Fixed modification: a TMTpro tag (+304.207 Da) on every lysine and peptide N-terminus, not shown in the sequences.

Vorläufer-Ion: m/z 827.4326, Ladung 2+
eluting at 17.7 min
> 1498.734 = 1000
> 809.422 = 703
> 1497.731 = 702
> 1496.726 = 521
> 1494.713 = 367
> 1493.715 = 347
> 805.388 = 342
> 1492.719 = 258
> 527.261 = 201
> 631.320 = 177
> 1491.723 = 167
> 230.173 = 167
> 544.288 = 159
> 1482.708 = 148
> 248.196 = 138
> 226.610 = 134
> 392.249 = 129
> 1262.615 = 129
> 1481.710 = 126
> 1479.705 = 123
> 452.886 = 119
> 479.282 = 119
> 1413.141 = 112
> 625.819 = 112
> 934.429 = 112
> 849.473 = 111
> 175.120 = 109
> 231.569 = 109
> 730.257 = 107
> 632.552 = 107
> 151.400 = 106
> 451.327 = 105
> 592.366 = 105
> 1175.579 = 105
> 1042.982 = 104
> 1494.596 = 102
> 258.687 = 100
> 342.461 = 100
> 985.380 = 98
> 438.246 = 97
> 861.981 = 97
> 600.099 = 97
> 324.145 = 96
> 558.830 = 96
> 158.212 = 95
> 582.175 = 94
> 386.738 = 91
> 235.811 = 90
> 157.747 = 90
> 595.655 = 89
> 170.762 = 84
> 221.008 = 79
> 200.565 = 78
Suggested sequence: SSLQESSSPGQSR
Confidence in the match: very high
Elemental formula: C60[13C]7H113N19[15N]2O27; Monoisotopic mass: 1652.8290 Da; Matched intensity: 19%; Bond coverage: 8 of 12; Taxon: Mus musculus; Precursor neutral mass: 1652.851 Da; Residues whose order the peaks leave open: P9-S12
Matched peaks: y8 (805.39), y5-NH3 (527.26), y6 (631.32), y5 (544.29), b1 (392.25), y12 (1262.62), b2 (479.28), y9 (934.43), b5 (849.47), y1 (175.12), b3 (592.37), y11 (1175.58)

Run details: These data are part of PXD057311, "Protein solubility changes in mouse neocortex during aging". Source organism: Mus musculus. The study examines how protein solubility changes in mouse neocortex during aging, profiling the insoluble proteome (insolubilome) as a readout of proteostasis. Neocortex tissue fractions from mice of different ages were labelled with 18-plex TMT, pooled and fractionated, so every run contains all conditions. Recorded for this sample: run type: fraction series; material: neocortex; fraction: basic pH fraction 42. Enzyme used for proteolysis: trypsin. Fragmentation: HCD; instrument: Orbitrap Exploris 480.